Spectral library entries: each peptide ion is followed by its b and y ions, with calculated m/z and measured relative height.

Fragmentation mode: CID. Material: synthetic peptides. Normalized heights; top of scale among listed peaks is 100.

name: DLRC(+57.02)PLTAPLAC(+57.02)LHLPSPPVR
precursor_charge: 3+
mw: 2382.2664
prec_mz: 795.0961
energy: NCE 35
mz_array: [229.118,273.129,274.187,278.166,326.692,371.240,378.197,383.235,385.219,451.764,464.239,468.293,508.306,512.766,545.250,555.325,569.308,588.321,604.826,623.840,642.303,652.378,680.382,684.842,728.908,741.384,755.387,764.427,765.462,809.913,856.435,866.455,871.493,902.521,914.982,920.019,927.472,958.498,1000.034,1007.024,1015.605,1024.524,1055.550,1105.085,1134.627,1137.609,1175.635,1208.646,1246.672,1359.757,1368.676,1456.809,1481.760,1527.846,1628.894,1731.903]
intensity_array: [1,1,1,1,1,1,1,2,2,6,1,4,3,2,4,3,2,3,4,3,3,100,2,5,9,6,4,3,29,35,4,54,2,17,1,4,14,8,6,3,4,2,4,5,1,4,4,3,2,2,5,1,9,1,1,1]
ann: ["b2","b4 2+","y2","y5 2+","y6 2+","y3","b6 2+","y7 2+","b3","y8 2+","b8 2+","y4","y9 2+","b9 2+","b4","y5","b10 2+","y10 2+","b11 2+","y11 2+","b5","y6","y12 2+","b12 2+","y13 2+","b13 2+","b6","y14 2+","y7","b14 2+","b7","b15 2+","y16 2+","y8","b16 2+","y17 2+","b8","b17 2+","y18 2+","b18 2+","y9","b9","b19 2+","b20 2+","y20 2+","b10","y10","b11","y11","y12","b12","y13","b13","y14","y15","b15"]

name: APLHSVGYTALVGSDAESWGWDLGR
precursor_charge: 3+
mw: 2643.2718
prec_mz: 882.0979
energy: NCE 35
mz_array: [282.181,303.174,345.224,352.180,413.216,419.240,445.219,460.251,488.735,499.259,506.272,553.257,555.801,605.335,605.341,633.846,646.289,646.331,662.362,677.362,689.805,703.352,718.315,734.875,767.850,770.394,824.392,825.425,834.915,889.432,910.434,926.473,971.471,976.464,991.966,997.510,999.981,1020.477,1070.011,1093.021,1105.506,1110.594,1113.527,1150.535,1176.543,1207.077,1209.663,1235.587,1238.598,1266.684,1291.570,1353.716,1378.602,1435.624,1468.743,1534.692,1539.780,1647.776,1755.855]
intensity_array: [2,1,14,1,3,2,3,43,5,7,3,4,8,25,25,7,44,44,4,5,6,100,11,24,10,31,5,21,65,27,1,4,72,51,5,5,51,3,3,75,33,16,4,39,15,86,22,21,1,6,10,2,4,15,2,3,1,1,1]
ann: ["b3","b6 2+","y3","y6 2+","b8 2+","b4","y7 2+","y4","y8 2+","b10 2+","b5","y9 2+","b11 2+","b12 2+","b6","b13 2+","y11 2+","y5","b7","b14 2+","y12 2+","y6","y13 2+","b15 2+","y14 2+","b16 2+","y15 2+","b8","b17 2+","y7","y17 2+","b9","b19 2+","y8","y18 2+","b10","b20 2+","y19 2+","y20 2+","b21 2+","y9","b11","y21 2+","b22 2+","y10","b23 2+","b12","b24 2+","y23 2+","b13","y11","b14","y12","y13","b15","y14","b16","y15","b18"]

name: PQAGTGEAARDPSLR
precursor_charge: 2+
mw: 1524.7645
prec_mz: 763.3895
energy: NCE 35
mz_array: [226.119,288.203,297.156,354.177,375.235,443.249,455.225,470.236,472.288,512.246,527.749,536.281,576.276,587.315,615.315,619.792,641.289,650.834,676.334,712.326,714.863,743.416,783.363,814.453,885.490,939.464,1014.533,1054.491,1071.554,1151.544,1172.602,1229.623,1238.576,1300.660,1351.660,1428.719]
intensity_array: [1,1,1,1,1,1,4,1,85,1,1,1,1,1,1,1,1,1,1,1,1,1,1,1,2,1,1,100,1,1,1,1,1,1,2,1]
ann: ["b2","y2","b3","b4","y3","y8 2+","b5","b10 2+","y4","b6","b11 2+","y10 2+","b12 2+","y5","y12 2+","b13 2+","b7","y13 2+","b14 2+","b8","y14 2+","y6","b9","y7","y8","b10","y9","b11","y10","b12","y11","y12","b13","y13","b14","y14"]

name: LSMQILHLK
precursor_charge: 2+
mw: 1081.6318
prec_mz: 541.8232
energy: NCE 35
mz_array: [201.123,260.197,312.216,332.164,376.245,397.256,412.228,441.765,460.222,485.281,510.340,573.307,623.424,686.391,751.482,823.449,882.523,936.534,969.555]
intensity_array: [9,27,1,1,2,44,1,100,15,75,61,15,49,10,44,29,38,22,13]
ann: ["b2","y2","y5 2+","b3","y6 2+","y3","b7 2+","y7 2+","b4","y8 2+","y4","b5","y5","b6","y6","b7","y7","b8","y8"]

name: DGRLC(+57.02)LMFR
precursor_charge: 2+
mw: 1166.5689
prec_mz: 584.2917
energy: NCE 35
mz_array: [173.056,175.119,283.660,322.187,329.157,358.181,420.217,423.702,442.241,453.228,497.236,498.268,526.778,566.312,602.271,715.356,726.343,839.427,846.396,993.464,995.528]
intensity_array: [1,1,1,2,1,1,1,1,1,2,1,2,100,11,1,2,4,6,5,4,1]
ann: ["b2","y1","y4 2+","y2","b3","b6 2+","y6 2+","b7 2+","b4","y3","b8 2+","y7 2+","y8 2+","y4","b5","b6","y5","y6","b7","b8","y7"]

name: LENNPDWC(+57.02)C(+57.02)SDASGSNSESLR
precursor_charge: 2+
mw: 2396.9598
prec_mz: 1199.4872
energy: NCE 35
mz_array: [357.177,375.235,471.220,504.241,504.278,591.310,683.299,705.353,765.301,792.385,849.406,858.341,869.379,936.438,964.381,1007.475,1021.402,1029.409,1078.424,1122.502,1142.945,1189.440,1209.534,1276.472,1369.565,1391.499,1462.536,1529.595,1549.568,1606.590,1693.622,1715.675,1807.665,1830.702,1894.697,1927.755]
intensity_array: [1,8,12,5,5,15,16,19,1,19,71,5,17,79,64,67,29,12,30,32,2,3,26,9,58,30,20,100,18,5,6,51,6,9,3,61]
ann: ["b3","y3","b4","y10 2+","y4","y5","b6","y6","y14 2+","y7","y8","y15 2+","b7","y9","y17 2+","y10","y18 2+","b8","y19 2+","y11","y20 2+","b9","y12","b10","y13","b11","b12","y14","b13","b14","b15","y15","b16","y16","b17","y17"]

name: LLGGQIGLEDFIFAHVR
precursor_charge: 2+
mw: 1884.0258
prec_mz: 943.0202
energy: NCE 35
mz_array: [274.187,284.197,341.218,411.246,469.277,482.283,502.769,567.291,582.361,629.352,639.382,652.343,708.885,742.436,752.466,772.915,801.425,829.936,855.964,881.509,886.478,889.504,996.536,1004.531,1133.574,1143.604,1246.658,1256.688,1303.679,1403.757,1416.763,1474.794,1544.822,1601.844,1611.853,1658.865,1710.921]
intensity_array: [2,1,1,15,8,20,1,1,9,45,5,3,4,17,7,3,10,25,1,6,10,37,13,32,44,6,17,8,100,4,28,4,1,1,6,3,6]
ann: ["y2","b3","b4","y3","b5","y4","y8 2+","y9 2+","b6","y5","b7","y11 2+","y12 2+","y6","b8","y13 2+","y14 2+","y15 2+","b16 2+","b9","y16 2+","y7","b10","y8","y9","b11","y10","b12","y11","b13","y12","b14","y13","y14","b15","y15","b16"]

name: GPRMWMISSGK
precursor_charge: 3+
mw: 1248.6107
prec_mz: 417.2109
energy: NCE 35
mz_array: [147.113,155.081,156.095,189.603,204.134,221.615,246.145,291.166,311.665,314.655,378.198,380.175,404.705,436.717,442.223,470.225,480.233,491.282,523.749,548.276,552.260,596.802,622.323,628.302,759.343,808.402,872.427]
intensity_array: [1,1,1,1,2,2,17,10,11,23,88,100,3,59,5,33,8,84,1,3,2,1,14,12,23,1,1]
ann: ["y1","b2","b3 2+","y4 2+","y2","b4 2+","y5 2+","y3","y6 2+","b5 2+","y4","b6 2+","y7 2+","b7 2+","b4","y8 2+","b8 2+","y5","b9 2+","y9 2+","b10 2+","y10 2+","y6","b5","b6","y7","b7"]

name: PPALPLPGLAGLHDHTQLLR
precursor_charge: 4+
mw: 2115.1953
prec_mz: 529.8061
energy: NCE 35
mz_array: [175.119,195.113,201.147,265.176,266.150,288.203,315.700,340.518,378.212,379.234,384.230,397.219,401.287,420.898,441.743,458.593,476.287,477.600,496.277,509.951,510.273,547.646,566.815,572.646,579.997,589.371,595.325,610.340,617.691,617.869,630.844,641.371,673.721,675.382,686.424,687.386,715.897,743.445,764.423,767.452,794.436,820.965,856.529,858.465,869.492,882.479,927.566,961.552,971.549,984.588,1019.538,1097.672,1189.644,1234.731]
intensity_array: [1,1,1,1,1,1,1,1,1,12,2,3,2,6,2,4,4,2,2,100,100,1,3,1,2,29,15,1,1,1,14,1,2,2,2,8,16,11,35,1,1,1,4,1,2,1,1,1,1,1,1,1,1,1]
ann: ["y1","b2","y3 2+","y4 2+","b3","y2","y5 2+","y8 3+","y9 3+","b4","y6 2+","y10 3+","y3","y11 3+","y7 2+","y12 3+","b5","y13 3+","b15 3+","y14 3+","y8 2+","y15 3+","y9 2+","b17 3+","y16 3+","b6","y10 2+","b18 3+","y17 3+","b13 2+","y11 2+","y18 3+","y19 3+","b14 2+","b7","y12 2+","y13 2+","b8","y14 2+","y6","b16 2+","y15 2+","b9","b17 2+","y16 2+","y7","b10","y18 2+","b19 2+","b11","y8","b12","y10","b13"]

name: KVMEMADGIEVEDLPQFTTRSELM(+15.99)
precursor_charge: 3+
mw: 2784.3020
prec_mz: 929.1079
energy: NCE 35
mz_array: [279.137,310.151,326.160,359.211,403.183,408.180,427.208,488.236,488.254,495.212,500.742,564.771,602.291,613.298,619.294,651.313,666.812,669.840,690.331,724.326,727.353,752.361,791.875,805.358,829.394,841.409,853.408,862.380,893.424,905.930,962.472,966.958,975.464,990.983,1000.477,1017.482,1048.496,1068.005,1104.506,1128.535,1146.056,1149.535,1189.572,1203.575,1225.588,1254.093,1279.577,1310.635,1332.617,1338.672,1447.644,1453.699,1560.728,1582.742,1657.781,1681.810,1785.840]
intensity_array: [6,1,1,1,1,1,1,4,4,10,1,1,3,49,3,13,3,6,4,15,2,12,5,6,6,8,20,5,10,12,1,8,16,7,17,9,3,9,7,5,53,1,20,6,45,100,1,100,3,2,4,3,16,3,1,1,1]
ann: ["y2","b5 2+","y5 2+","b3","b7 2+","y3","y7 2+","b9 2+","b4","y4","y8 2+","y9 2+","b11 2+","y10 2+","b5","y5","b12 2+","y11 2+","b6","b13 2+","y12 2+","y6","y13 2+","b7","b15 2+","y14 2+","y7","b8","b16 2+","y15 2+","y16 2+","b17 2+","b9","y17 2+","y8","b18 2+","y18 2+","b19 2+","b10","y9","b20 2+","y20 2+","b21 2+","b11","y10","b22 2+","y22 2+","b23 2+","b12","y11","b13","y12","b14","y13","b15","y14","b16"]

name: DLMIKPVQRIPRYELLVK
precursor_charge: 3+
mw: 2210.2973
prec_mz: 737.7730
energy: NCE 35
mz_array: [229.118,246.181,301.173,301.200,349.699,359.265,360.159,399.233,463.262,472.349,473.243,509.308,541.313,565.850,601.338,601.392,643.901,646.381,698.391,724.432,757.464,764.455,797.459,805.964,805.991,870.038,870.485,920.556,925.518,926.580,927.027,983.569,992.100,1017.609,1033.103,1048.642,1081.619,1130.693,1194.703,1286.794,1291.755,1447.857,1513.921,1610.920,1610.974]
intensity_array: [5,4,1,1,1,4,10,1,2,5,4,3,3,4,4,4,6,4,5,10,6,3,17,69,69,73,73,3,5,69,69,98,43,4,100,2,2,3,1,1,1,1,1,1,1]
ann: ["b2","y2","b5 2+","y5 2+","b6 2+","y3","b3","b7 2+","b8 2+","y4","b4","y8 2+","b9 2+","y9 2+","b5","y5","y10 2+","b11 2+","b6","b12 2+","y12 2+","y6","b7","b13 2+","y13 2+","y14 2+","b14 2+","y7","b8","y15 2+","b15 2+","b16 2+","y16 2+","y8","b17 2+","y17 2+","b9","y9","b10","y10","b11","b12","y12","b13","y13"]

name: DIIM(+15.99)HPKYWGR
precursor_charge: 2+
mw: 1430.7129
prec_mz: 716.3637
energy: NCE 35
mz_array: [229.118,232.140,342.202,355.193,362.178,418.220,426.226,472.248,489.238,507.758,545.766,581.283,600.797,602.308,626.297,629.308,658.850,709.378,723.349,806.431,851.444,943.490,1014.508,1090.525,1200.587,1203.609,1257.609,1316.693]
intensity_array: [5,3,9,1,1,12,1,12,7,1,26,23,2,35,32,5,46,7,1,100,7,41,2,10,5,2,3,1]
ann: ["b2","y2","b3","y5 2+","b6 2+","y3","b7 2+","y7 2+","b4","b8 2+","y8 2+","y4","b9 2+","y9 2+","b5","b10 2+","y10 2+","y5","b6","y6","b7","y7","b8","y8","b9","y9","b10","y10"]

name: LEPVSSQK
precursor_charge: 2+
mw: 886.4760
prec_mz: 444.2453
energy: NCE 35
mz_array: [147.113,225.121,243.134,275.171,323.182,340.187,362.203,439.255,526.287,548.304,613.319,645.357,741.378,774.399]
intensity_array: [9,1,63,2,100,2,4,3,1,23,4,61,15,7]
ann: ["y1","y4 2+","b2","y2","y6 2+","b3","y3","b4","b5","y5","b6","y6","b7","y7"]

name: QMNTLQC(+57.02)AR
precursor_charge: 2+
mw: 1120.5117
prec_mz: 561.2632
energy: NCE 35
mz_array: [175.119,246.156,260.106,267.626,324.168,374.149,406.187,431.714,475.197,497.234,534.245,588.281,647.329,716.340,748.377,862.420,876.370,947.407,993.460]
intensity_array: [5,8,5,1,1,4,57,9,4,12,100,7,29,5,16,27,2,3,4]
ann: ["y1","y2","b2","y4 2+","y5 2+","b3","y3","y7 2+","b4","y8 2+","y4","b5","y5","b6","y6","y7","b7","b8","y8"]